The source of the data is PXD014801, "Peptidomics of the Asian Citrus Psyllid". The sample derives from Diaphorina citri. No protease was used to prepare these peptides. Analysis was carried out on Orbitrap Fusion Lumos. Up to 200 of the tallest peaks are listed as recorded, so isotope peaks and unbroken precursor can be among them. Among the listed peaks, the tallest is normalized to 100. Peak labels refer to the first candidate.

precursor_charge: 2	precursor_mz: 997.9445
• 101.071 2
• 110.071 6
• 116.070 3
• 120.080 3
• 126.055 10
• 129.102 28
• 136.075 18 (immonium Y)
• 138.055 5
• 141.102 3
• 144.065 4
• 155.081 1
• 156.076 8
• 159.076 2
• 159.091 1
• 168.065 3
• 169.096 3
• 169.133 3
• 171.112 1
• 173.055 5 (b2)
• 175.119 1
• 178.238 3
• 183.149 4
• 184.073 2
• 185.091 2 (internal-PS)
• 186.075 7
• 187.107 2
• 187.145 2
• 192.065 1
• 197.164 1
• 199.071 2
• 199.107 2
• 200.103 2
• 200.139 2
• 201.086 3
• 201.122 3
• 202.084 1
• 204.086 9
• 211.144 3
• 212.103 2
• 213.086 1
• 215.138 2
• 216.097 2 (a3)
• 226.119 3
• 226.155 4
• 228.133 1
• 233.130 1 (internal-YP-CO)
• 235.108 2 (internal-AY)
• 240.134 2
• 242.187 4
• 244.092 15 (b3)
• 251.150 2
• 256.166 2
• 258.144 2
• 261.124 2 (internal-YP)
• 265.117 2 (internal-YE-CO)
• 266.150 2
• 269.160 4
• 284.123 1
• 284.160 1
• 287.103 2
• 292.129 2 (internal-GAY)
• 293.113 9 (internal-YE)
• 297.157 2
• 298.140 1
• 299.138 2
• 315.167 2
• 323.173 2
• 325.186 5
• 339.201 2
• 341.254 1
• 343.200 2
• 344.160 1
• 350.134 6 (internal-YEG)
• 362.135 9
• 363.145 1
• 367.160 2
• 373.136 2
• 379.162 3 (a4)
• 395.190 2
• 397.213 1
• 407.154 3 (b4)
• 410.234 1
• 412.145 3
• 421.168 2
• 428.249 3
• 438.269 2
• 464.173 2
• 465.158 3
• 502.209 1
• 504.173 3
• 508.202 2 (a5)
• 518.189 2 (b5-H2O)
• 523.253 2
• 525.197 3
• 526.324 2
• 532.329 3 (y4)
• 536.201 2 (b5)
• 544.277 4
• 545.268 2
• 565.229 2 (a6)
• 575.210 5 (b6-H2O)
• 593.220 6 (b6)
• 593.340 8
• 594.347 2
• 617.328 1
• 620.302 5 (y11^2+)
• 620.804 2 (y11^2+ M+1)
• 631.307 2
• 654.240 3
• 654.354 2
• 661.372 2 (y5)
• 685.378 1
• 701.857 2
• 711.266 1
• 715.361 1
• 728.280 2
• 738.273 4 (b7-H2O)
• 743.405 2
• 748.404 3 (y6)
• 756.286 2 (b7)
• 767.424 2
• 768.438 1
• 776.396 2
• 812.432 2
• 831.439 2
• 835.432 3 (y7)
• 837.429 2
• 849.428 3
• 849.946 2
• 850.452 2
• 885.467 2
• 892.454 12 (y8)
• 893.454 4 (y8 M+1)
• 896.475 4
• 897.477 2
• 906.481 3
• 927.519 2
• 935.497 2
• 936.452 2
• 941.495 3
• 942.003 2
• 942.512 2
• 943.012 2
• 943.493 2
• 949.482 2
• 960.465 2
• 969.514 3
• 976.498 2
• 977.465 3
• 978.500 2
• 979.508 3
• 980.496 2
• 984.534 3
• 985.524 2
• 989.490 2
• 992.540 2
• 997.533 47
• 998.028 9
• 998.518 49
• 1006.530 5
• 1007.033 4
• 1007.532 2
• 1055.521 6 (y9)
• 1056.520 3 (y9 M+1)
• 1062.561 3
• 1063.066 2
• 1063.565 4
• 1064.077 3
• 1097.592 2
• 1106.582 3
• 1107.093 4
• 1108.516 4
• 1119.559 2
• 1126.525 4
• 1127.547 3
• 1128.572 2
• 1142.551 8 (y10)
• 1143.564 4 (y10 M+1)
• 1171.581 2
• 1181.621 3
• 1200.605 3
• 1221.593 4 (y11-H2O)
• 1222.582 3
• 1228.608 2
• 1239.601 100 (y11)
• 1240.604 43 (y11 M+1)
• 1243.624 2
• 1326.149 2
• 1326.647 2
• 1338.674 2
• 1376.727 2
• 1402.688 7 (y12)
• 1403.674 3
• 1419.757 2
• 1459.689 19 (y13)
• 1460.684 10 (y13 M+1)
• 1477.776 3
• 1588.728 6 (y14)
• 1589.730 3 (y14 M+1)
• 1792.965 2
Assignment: DGAYEGYPSYGSSERLMI
Assignment confidence: 0.99
Other contenders: none in contention
Modifications: none | Chemical formula: C87H127N21O31S | Calculated monoisotopic mass: 1993.8728 Da | Bonds covered: 13 of 17 | Stretches of unproven order: D1-G2, R15-I18